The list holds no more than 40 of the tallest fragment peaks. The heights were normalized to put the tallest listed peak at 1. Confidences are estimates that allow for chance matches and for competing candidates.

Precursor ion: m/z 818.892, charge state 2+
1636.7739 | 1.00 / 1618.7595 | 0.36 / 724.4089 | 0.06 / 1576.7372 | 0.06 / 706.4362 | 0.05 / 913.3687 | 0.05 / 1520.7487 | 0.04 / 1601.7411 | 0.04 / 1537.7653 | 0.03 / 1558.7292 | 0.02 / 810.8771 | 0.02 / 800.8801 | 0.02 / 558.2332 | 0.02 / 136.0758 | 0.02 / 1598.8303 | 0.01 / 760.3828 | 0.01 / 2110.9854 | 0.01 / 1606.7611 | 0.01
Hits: no confident match

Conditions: Digestion of the proteins employed trypsin. Recorded on Orbitrap Fusion Lumos. Fragment peaks have been charge-reduced to 1+ wherever their charge could be determined.